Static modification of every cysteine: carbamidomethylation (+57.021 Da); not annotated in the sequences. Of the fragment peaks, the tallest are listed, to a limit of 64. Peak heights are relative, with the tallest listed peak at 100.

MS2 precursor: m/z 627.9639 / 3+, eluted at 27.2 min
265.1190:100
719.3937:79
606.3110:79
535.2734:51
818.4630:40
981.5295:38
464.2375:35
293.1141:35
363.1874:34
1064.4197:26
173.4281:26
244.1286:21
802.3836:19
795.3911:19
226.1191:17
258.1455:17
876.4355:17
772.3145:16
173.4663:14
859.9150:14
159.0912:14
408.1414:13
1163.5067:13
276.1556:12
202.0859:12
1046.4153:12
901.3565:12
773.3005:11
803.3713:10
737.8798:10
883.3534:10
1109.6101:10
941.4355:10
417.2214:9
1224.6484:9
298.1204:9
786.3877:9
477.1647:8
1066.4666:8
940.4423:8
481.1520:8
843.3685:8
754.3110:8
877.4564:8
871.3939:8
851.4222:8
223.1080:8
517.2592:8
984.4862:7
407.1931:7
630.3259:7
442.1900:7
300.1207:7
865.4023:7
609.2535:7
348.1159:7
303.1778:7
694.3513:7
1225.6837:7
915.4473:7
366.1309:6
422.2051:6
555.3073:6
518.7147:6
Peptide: YEDSYDKYVLAATSEK
Est. probability: 99%
Competing matches: none
Mods: none | Elemental formula: C84H124N18O31 | Theoretical neutral mass: 1880.8680 Da | Matched intensity: 69% | From protein: Probable cytosol aminopeptidase (pepA, Q8RHT8) | Protein positions: 9-24 | Protein's organism: Fusobacterium nucleatum | Precursor neutral mass: 1880.870 Da | Residues whose order the peaks leave open: E15-K16
What each peak is:
| m/z | ion |
|---|---|
| 244.1286 | internal DK |
| 258.1455 | y2-H2O |
| 265.1190 | a2 |
| 276.1556 | y2 |
| 293.1141 | b2 |
| 363.1874 | y3 |
| 366.1309 | internal DSY |
| 407.1931 | internal YDK |
| 408.1414 | b3 |
| 464.2375 | y4 |
| 477.1647 | b4-H2O |
| 517.2592 | y5-H2O |
| 535.2734 | y5 |
| 555.3073 | y10++ |
| 606.3110 | y6 |
| 694.3513 | y12++ |
| 719.3937 | y7 |
| 737.8798 | y13++ |
| 786.3877 | y14-H2O++ |
| 795.3911 | y14++ |
| 818.4630 | y8 |
| 859.9150 | y15++ |
| 883.3534 | b7-H2O |
| 901.3565 | b7 |
| 981.5295 | y9 |
| 1046.4153 | b8-H2O |
| 1064.4197 | b8 |
| 1109.6101 | y10 |
| 1163.5067 | b9 |
| 1224.6484 | y11 |

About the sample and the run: The sample originates from Fusobacterium nucleatum subsp. nucleatum ATCC 23726. Sample details: strain: ATCC 23726. Enzymatic digestion was performed using trypsin. Run on Orbitrap Fusion, fragmented with HCD.